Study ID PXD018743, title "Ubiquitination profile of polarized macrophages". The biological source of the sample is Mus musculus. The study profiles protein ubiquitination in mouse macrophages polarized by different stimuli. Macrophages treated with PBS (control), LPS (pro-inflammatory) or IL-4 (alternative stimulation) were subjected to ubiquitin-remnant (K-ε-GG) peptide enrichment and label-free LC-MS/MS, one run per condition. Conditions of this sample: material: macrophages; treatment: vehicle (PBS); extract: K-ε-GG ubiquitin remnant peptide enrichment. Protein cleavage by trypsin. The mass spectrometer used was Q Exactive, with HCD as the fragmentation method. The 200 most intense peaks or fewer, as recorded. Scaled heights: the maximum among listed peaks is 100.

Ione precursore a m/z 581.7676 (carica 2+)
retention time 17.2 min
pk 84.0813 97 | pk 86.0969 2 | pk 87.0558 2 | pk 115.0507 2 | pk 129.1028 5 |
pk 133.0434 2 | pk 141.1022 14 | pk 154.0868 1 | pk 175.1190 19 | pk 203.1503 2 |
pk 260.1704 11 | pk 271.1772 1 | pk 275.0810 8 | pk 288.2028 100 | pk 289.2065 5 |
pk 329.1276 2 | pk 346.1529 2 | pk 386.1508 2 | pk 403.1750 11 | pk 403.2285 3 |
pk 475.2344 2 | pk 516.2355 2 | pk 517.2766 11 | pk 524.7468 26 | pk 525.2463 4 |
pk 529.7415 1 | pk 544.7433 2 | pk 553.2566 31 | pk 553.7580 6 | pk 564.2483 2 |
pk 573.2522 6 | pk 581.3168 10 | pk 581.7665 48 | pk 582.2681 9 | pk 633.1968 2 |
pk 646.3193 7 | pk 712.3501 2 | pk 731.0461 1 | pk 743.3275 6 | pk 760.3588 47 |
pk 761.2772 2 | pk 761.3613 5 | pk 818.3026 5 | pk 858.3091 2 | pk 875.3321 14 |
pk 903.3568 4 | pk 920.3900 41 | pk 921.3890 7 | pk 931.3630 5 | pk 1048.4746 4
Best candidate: K(gg)C(cam)NENDIR [99%]
Calculated monoisotopic mass: 1161.5197 Da; Precursor error: +0.8 ppm; Bond coverage: 7 of 7; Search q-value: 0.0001; Protein match: CUGBP Elav-like family member 2 (Celf2, Q9Z0H4); Position in protein: 142-149; Protein's organism: Mus musculus; Observed mass: 1161.521 Da; Residues whose order the peaks leave open: none
Fragment matches:
* 86.0969 = immonium L/I
* 87.0558 = immonium N
* 133.0434 = immonium C(cam)
* 175.1190 = y1
* 271.1772 = y2-NH3
* 275.0810 = C(cam)N internal
* 288.2028 = y2
* 289.2065 = y2 13C
* 386.1508 = b2-NH3
* 403.1750 = b2
* 403.2285 = y3
* 517.2766 = y4
* 573.2522 = p-NH3²⁺
* 581.7665 = p²⁺
* 582.2681 = p²⁺ 13C
* 646.3193 = y5
* 743.3275 = y6-NH3
* 760.3588 = y6
* 761.3613 = y6 13C
* 858.3091 = b6-NH3
* 875.3321 = b6
* 903.3568 = y7-NH3
* 920.3900 = y7
* 921.3890 = y7 13C